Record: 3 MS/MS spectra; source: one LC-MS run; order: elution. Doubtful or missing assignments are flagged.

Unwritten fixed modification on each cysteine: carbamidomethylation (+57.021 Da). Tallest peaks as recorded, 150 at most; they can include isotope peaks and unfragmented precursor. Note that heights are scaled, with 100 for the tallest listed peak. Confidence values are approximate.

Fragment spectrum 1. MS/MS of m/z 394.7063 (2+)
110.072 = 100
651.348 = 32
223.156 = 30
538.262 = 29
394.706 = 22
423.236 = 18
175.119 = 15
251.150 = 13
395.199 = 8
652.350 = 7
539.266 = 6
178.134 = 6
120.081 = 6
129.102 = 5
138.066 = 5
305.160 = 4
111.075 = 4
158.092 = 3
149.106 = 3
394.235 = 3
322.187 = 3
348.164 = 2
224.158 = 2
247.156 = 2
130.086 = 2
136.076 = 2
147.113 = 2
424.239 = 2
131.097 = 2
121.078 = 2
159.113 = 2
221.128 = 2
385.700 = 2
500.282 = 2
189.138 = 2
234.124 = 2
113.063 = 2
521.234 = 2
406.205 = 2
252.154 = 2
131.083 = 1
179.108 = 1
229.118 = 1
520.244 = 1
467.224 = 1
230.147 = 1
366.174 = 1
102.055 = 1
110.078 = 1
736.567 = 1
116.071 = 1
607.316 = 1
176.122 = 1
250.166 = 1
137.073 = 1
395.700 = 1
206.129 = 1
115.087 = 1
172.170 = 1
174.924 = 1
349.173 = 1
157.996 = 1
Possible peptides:
1. HLYGNGK, probability 30%
Observed mass: 787.398 Da
Peak assignments: [(147.113, "y1"), (538.262, "y5"), (651.348, "y6"), (251.150, "b2"), (129.102, "y1-H2O"), (130.086, "y1-NH3"), (521.234, "y5-NH3"), (223.156, "a2"), (385.700, "p-H2O^2"), (394.706, "p^2"), (110.072, "imm. H"), (136.076, "imm. Y"), (111.075, "imm. H+i"), (224.158, "a2+i"), (252.154, "b2+i"), (539.266, "y5+i"), (652.350, "y6+i")]

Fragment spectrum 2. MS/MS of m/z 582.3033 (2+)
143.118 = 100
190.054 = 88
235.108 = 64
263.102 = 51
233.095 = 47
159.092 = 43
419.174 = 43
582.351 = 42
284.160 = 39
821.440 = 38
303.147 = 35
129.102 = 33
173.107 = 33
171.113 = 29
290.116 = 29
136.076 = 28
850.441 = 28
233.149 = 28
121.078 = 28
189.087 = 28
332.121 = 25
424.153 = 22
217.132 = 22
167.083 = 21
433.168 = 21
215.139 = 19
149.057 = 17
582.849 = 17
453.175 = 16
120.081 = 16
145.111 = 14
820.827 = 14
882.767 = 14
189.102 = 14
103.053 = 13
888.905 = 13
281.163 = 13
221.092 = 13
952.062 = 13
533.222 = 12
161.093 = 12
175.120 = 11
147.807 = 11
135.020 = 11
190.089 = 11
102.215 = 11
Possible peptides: no reliable match
Observed mass: 1162.592 Da

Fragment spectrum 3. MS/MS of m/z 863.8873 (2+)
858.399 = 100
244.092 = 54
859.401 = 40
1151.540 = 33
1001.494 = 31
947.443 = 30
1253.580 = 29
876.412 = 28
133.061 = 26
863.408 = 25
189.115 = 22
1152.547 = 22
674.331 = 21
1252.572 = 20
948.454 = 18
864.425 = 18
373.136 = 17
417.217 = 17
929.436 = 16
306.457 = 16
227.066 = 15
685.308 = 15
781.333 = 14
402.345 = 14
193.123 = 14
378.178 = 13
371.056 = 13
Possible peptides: none found
Observed mass: 1725.760 Da

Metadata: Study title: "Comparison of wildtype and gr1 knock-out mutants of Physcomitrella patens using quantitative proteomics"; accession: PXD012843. The origin of the sample is Physcomitrium patens. Recorded for this sample: material: protonema; treatment: low light; mixed genotypes: wild type background (plastid roGFP2 sensor line) and gr1 knockout. The proteins were cleaved with trypsin. Instrument used: Q Exactive. Fragmentation used: HCD.